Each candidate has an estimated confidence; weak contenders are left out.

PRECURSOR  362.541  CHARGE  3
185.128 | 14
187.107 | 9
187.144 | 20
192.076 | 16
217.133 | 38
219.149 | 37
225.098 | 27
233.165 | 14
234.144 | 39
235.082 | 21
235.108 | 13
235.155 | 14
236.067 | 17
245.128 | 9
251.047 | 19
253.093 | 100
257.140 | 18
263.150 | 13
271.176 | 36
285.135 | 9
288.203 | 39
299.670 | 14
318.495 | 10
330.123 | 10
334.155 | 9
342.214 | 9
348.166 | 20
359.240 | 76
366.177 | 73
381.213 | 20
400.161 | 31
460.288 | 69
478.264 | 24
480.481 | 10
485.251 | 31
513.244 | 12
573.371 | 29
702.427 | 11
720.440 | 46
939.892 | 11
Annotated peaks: 288.203 (y2 +LR); 359.240 (y3 +A); 460.288 (y4 +T); 573.371 (y5 +I); 720.440 (y6 +F); 366.177 (b3 +LDH); 513.244 (b4 +F); 271.176 (y2-17); 342.214 (y3-17); 702.427 (y6-18); 348.166 (b3-18); 485.251 (a4); 185.128 (internal-AL); 225.098 (internal-DH-28); 253.093 (internal-DH); 257.140 (internal-HF-28); 285.135 (internal-HF); 400.161 (internal-DHF)
Matches: {"LDHFITALR": 0.99}
Calculated mass: 1084.6029 Da
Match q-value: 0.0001
Protein match: Uncharacterized protein (CT0086, Q8KG82)
Position in protein: 56-64
Taxon: Chlorobaculum tepidum
Residues whose order the peaks leave open: L1-H3, L8-R9

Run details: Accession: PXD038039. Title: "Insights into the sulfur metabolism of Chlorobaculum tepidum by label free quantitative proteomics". Organism(s): Chlorobaculum tepidum TLS. The sample: material: whole cell lysate; time: 20 hours post incubation. Proteolytic enzyme: trypsin. Fragmentation used: HCD.